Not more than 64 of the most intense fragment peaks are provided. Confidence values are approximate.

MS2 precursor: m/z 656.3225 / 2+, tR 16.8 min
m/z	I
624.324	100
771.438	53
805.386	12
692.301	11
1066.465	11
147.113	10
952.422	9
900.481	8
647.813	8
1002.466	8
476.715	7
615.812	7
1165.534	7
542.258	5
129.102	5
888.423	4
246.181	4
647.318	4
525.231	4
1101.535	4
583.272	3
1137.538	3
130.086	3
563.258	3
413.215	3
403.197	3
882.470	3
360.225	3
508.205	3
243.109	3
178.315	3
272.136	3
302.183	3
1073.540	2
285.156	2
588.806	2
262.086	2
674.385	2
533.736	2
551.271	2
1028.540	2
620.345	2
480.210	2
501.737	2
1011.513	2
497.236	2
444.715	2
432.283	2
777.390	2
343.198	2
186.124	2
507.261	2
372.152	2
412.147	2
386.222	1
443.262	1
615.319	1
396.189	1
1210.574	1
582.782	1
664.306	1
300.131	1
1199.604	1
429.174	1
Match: RDYQELM[+15.9949]NVK (very strong)
Modifications: oxidation on M7
Formula: C55H90N16O19S
Theoretical neutral mass: 1310.6289 Da
Intensity explained: 64%
Cleavage: one end was not made by the enzyme
Stretches of unproven order: R1-D2, Y3-Q4
Labelled peaks:
mz,ion
129.102,y1-18
130.086,y1-17
147.113,y1
246.181,y2
272.136,b2
343.198,y3-17
360.225,y3
403.197,b6^2+
443.262,y4-64
476.715,b7^2+
507.261,y4
533.736,b8^2+
563.258,b4
583.272,b9^2+
620.345,y5
624.324,parent-64^2+
647.318,parent-18^2+
647.813,parent-17^2+
664.306,a5
692.301,b5
777.390,a6
805.386,b6
888.423,b7-64
952.422,b7
1002.466,b8-64
1066.465,b8
1101.535,b9-64
1137.538,y9-18
1165.534,b9

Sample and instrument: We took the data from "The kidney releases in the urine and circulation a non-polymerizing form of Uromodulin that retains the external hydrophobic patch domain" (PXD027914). The sample was sourced from Homo sapiens. Sample conditions: method: Orbitrap Fusion Lumos, trypsin digest, EThcD. Digest: trypsin. Fragmentation method: HCD.